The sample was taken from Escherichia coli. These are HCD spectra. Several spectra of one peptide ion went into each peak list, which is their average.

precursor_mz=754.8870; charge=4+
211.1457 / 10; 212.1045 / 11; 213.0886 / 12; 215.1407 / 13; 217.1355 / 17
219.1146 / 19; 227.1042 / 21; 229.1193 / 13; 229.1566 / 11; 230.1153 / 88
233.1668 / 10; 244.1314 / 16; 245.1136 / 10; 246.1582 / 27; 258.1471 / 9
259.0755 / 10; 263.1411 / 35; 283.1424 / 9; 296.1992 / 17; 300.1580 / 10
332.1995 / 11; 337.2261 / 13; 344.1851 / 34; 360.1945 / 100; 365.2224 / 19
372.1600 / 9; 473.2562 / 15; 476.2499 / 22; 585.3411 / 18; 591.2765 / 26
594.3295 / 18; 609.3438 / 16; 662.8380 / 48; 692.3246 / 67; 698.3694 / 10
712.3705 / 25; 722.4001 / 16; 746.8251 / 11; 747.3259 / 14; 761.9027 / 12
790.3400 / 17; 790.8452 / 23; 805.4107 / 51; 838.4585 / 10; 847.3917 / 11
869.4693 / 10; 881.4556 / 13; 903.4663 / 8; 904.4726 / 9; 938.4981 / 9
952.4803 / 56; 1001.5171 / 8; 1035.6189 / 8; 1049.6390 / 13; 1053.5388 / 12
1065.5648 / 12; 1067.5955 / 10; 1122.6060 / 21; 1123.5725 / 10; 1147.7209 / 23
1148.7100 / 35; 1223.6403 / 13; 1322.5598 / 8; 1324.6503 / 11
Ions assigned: y2 = 246.16 | y4 = 476.25 | y5 = 591.28 | y6 = 692.32 | y7 = 805.41 | y8 = 952.48 | y9 = 1065.56 | y11 = 1223.64 | y17^2 = 904.47 | b3 = 283.14 | b9 = 1053.54 | b12 = 1324.65 | b12^2 = 662.84 | b13^2 = 712.37 | b14^2 = 761.90 | y4-NH3^2 = 230.12 | internal LT = 215.14 | internal EV = 229.12 | internal VAE = 300.16
Call: PANLKWDEVGVDVVAEATGLFLTDETAR (99%)
Modified residues: none; Calculated monoisotopic mass: 3015.5189 Da; Intensity explained: 41%; Cleavages seen: 14 of 27; Source protein: Glyceraldehyde-3-phosphate dehydrogenase A (gapA, P0A9B2); Position in protein: 80-107; Taxon: Escherichia coli; Order not shown by the fragments: P1-N3, L4-V9, G10-V11, A15-A17, T18-G19, E25-T26, A27-R28